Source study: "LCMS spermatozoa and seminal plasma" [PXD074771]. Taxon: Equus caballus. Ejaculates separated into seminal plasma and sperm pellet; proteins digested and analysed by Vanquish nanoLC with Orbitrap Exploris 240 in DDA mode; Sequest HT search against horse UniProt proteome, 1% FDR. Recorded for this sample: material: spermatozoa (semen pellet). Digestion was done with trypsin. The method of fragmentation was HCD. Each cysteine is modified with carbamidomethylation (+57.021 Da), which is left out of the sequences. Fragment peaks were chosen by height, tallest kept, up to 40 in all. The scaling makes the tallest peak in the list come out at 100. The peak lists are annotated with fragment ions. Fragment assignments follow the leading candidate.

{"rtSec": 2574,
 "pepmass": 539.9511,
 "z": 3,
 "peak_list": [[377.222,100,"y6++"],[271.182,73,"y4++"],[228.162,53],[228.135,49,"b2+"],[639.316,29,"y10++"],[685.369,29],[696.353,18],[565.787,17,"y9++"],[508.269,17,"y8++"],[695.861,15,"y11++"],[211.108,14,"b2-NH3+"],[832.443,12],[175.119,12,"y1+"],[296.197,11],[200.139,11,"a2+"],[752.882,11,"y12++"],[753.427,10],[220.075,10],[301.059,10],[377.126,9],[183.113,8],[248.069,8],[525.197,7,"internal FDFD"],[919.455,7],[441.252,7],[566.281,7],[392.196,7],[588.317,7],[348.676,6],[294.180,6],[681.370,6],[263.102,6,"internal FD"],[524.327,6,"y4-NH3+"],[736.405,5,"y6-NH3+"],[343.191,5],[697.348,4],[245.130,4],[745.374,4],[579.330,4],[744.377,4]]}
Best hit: LNIFDFDPDPLRR (0.99)
Mods: none | Molecular formula: C74H112N20O21 | Bond coverage: 8 of 12 | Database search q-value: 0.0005 | From protein: Solute carrier family 5 member 12 (SLC5A12, F7AKS1) | Protein's organism: Equus caballus | Observed mass: 1616.831 Da
Probably co-isolated: CSFPFFFK, charge 2, m/z 540.26; its peaks: b2+ 248.069, y2+ 294.180, y3+ 441.252, y4+ 588.317, y5+ 685.369, y6+ 832.443